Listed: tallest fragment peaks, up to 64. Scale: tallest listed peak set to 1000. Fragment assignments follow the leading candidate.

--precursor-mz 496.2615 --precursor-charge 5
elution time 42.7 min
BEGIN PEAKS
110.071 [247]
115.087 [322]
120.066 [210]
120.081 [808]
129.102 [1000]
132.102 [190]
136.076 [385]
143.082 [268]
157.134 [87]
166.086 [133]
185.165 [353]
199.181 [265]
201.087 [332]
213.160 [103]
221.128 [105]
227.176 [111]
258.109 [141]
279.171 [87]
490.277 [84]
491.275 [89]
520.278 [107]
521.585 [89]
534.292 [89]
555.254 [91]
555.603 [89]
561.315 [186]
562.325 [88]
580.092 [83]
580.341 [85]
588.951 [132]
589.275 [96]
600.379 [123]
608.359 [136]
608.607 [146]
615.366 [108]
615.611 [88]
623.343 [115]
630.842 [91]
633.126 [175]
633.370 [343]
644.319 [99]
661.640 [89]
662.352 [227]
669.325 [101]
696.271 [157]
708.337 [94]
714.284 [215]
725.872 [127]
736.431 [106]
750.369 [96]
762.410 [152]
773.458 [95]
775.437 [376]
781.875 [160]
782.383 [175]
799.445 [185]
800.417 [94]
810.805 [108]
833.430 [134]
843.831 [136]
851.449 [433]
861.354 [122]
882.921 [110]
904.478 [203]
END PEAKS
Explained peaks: {"166.086": "y1 +F", "708.337": "y11 2+", "781.875": "y12 2+ +F", "521.585": "y12 3+", "882.921": "y14 2+ +TT", "588.951": "y14 3+", "213.160": "b2 +LV", "600.379": "b6", "185.165": "a2", "110.071": "imm. H", "120.081": "imm. F", "782.383": "y12 2+ iso1"}
Peptide matches:
- LVKTGTITTFEHAHNM[Oxidation]RVMKF, low
- LVKTGTITTFEHAHNMRVM[Oxidation]KF, low
Protein's organism: Homo sapiens | Neutral mass: 2476.271 Da

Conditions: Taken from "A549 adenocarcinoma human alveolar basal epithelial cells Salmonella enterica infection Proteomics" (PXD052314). The study's record names Escherichia coli and Homo sapiens. Sample details: strain: A549; material: cells. Protease treatment was omitted before the peptides were measured. Instrument = Orbitrap Exploris 480; fragmentation = HCD.